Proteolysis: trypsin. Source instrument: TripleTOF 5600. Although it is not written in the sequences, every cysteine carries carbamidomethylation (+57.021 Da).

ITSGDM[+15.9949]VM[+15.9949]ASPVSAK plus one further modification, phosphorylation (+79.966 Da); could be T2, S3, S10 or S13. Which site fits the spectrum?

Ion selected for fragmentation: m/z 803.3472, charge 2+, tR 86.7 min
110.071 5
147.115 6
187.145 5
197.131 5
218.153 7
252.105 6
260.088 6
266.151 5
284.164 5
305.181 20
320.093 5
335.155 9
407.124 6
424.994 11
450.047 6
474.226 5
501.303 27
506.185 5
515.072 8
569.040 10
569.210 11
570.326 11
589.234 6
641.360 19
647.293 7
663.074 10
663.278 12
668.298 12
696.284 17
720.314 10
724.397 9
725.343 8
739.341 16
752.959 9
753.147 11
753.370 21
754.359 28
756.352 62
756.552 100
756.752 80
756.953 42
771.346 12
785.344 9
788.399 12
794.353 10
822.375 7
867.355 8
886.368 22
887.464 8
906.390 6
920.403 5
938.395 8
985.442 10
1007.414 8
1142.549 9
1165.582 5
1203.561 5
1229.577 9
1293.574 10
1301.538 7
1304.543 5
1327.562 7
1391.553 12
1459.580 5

The residue carrying it is S10: ITSGDM[+15.9949]VM[+15.9949]AS[+79.9663]PVSAK. The assignment to S10 agrees with y3 at 305.181, y5 at 501.303 and b12 at 1301.538, while the assignment to S13 does not. S10, not S3, is consistent with y6 at 668.298, y7 at 739.341 and y8 at 886.368. There is a fit between y13²⁺ at 696.284, y7 at 739.341 and y8 at 886.368 and S10, and none between y13²⁺ at 696.284, y7 at 739.341 and y8 at 886.368 and T2.

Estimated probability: 99%
Peak identities: y1 = 147.12 | y2 = 218.15 | y3 = 305.18 | y5 = 501.30 | y6 = 668.30 | y7 = 739.34 | y8 = 886.37 | y9 = 985.44 | y12 = 1304.54 | y13 = 1391.55 | y13²⁺ = 696.28 | b5 = 474.23 | b7 = 720.31 | b8 = 867.36 | b9 = 938.40 | b12 = 1301.54 | b14 = 1459.58 | y6-H3PO4 = 570.33 | y7-H3PO4 = 641.36 | y8-H3PO4 = 788.40 | y8-CH4SO = 822.38 | y9-H3PO4 = 887.46 | y13-H3PO4 = 1293.57 | y13-CH4SO = 1327.56 | y13-H3PO4²⁺ = 647.29 | b2-H2O = 197.13 | b3-H2O = 284.16 | b9-H2O = 920.40 | b10-H3PO4 = 1007.41 | b12-H3PO4 = 1203.56 | a2 = 187.15 | parent-H3PO4²⁺ = 754.36 | parent-CH4SO²⁺ = 771.35 | parent-H2O²⁺ = 794.35 | int SGD = 260.09 | int GDM[+15.9949] = 320.09 | int SGDM[+15.9949] = 407.12